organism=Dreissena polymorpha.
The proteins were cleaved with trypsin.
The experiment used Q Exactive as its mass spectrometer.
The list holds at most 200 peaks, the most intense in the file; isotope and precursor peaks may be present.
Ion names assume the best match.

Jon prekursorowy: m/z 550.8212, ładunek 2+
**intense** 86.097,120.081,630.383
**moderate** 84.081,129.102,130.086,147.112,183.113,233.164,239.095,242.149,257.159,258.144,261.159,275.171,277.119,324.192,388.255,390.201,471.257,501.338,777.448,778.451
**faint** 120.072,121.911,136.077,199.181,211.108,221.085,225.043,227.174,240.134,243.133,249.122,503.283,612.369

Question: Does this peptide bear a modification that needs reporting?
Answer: Yes, the peptide carries cyclisation to pyroglutamate on the N-terminus.

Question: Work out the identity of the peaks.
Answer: 147.112 (y1); 275.171 (y2); 388.255 (y3); 501.338 (y4); 630.383 (y5); 777.448 (y6); 211.108 (b2); 324.192 (b3); 471.257 (b4); 129.102 (y1-H2O); 130.086 (y1-NH3); 257.159 (y2-H2O); 258.144 (y2-NH3); 612.369 (y5-H2O); 183.113 (a2); 199.181 (internal IL-CO); 227.174 (internal IL); 233.164 (internal LF-CO); 242.149 (internal LQ); 243.133 (internal EI); 249.122 (internal FE-CO); 261.159 (internal LF); 277.119 (internal FE); 390.201 (internal LFE); 503.283 (internal LFEI); 84.081 (K-NH3 immonium); 86.097 (L/I immonium); 120.081 (F immonium); 778.451 (y6 isotope)

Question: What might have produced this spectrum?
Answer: (pyro)-QVLFEILQK, probability 99%

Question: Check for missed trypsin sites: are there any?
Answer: No.

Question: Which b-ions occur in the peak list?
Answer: b2, b3 and b4.